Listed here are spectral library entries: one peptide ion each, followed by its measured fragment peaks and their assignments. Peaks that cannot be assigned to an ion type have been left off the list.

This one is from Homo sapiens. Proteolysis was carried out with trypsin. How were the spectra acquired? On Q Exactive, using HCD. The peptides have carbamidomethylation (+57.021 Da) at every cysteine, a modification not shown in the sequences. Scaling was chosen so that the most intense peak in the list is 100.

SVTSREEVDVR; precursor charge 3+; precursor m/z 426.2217
158.0916	1	y1-NH3
159.1128	100	a2
175.1189	13	y1
187.1077	14	b2
257.1604	3	y2-NH3
274.1871	99	y2
345.1879	2	internal TSR
389.2152	2	y3
495.2549	4	y8++
536.7723	3	y9-H2O++
545.7780	41	y9++
617.3199	1	y5
Probability: 99%

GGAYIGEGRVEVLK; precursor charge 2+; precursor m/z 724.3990
129.1022	87	y1-H2O
130.0862	30	y1-NH3
136.0756	100	immonium Y
147.1127	44	y1
186.0874	21	b3
207.1123	13	internal AY-CO
235.1059	12	internal AY
242.1851	5	y2-H2O
260.1964	27	y2
321.1543	38	a4
349.1503	38	b4
359.2647	10	y3
434.2392	13	a5
462.2368	7	b5
550.3260	10	y10++
631.8591	11	y11++
800.4971	12	y7
929.5448	6	y8
969.5439	6	y9-NH3
986.5623	71	y9
1089.5327	22	b11
1099.6453	29	y10
1188.5996	27	b12
1301.6842	22	b13
Probability: 99%

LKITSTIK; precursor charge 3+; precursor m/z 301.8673
129.1024	100	y1-H2O
130.0864	41	y1-NH3
147.1128	57	y1
161.0914	3	internal TS-CO
169.1325	3	b3-H2O++
171.0756	4	internal TS-H2O
187.1441	22	internal IT-CO
189.0866	3	internal TS
197.1274	5	internal IT-H2O
215.1387	8	internal IT
224.1752	5	b2-H2O
225.1593	5	b2-NH3
242.1865	13	b2
260.1967	25	y2
343.2345	7	y3-H2O
355.2710	4	b3
361.2445	15	y3
387.2427	6	y7-NH3++
395.7557	4	y7++
430.2646	3	y4-H2O
448.2771	14	y4
531.3158	3	y5-H2O
549.3234	13	y5
662.4073	8	y6
Probability: 99%

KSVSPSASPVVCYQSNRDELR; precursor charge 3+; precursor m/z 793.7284
136.0756	23	immonium Y
175.1188	18	y1
185.0919	8	internal SP
187.1075	4	internal SV
198.1237	7	b2-H2O
216.0980	5	internal QS
216.1335	10	b2
288.2025	26	y2
297.1915	5	b3-H2O
315.2025	10	b3
384.2240	20	b4-H2O
402.2339	14	b4
417.2451	13	y3
787.7290	11	parent-H2O+++
818.3972	13	y13++
861.9138	11	y14++
897.4333	7	y15++
940.9512	12	y16++
980.4698	4	y17-H2O++
980.9668	9	y17-NH3++
989.4752	100	y17++
1024.4783	4	y18-NH3++
1032.9915	59	y18++
1046.4917	6	b19++
1082.5259	26	y19++
1126.0415	42	y20++
Probability: 99%

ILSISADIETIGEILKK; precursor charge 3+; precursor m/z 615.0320
129.1016	66	y1-H2O
130.0854	14	y1-NH3
147.1116	24	y1
199.1791	100	a2
227.1738	51	b2
274.1012	15	internal SAD
275.2062	9	y2
296.1948	8	b3-H2O
687.4384	16	y6
708.8991	20	y13++
800.5189	8	y7
808.9559	13	y15++
901.5605	14	y8
1030.6113	21	y9
1143.6904	9	y10
1258.7245	10	y11
1329.7502	6	y12
1416.7913	14	y13
Probability: 99%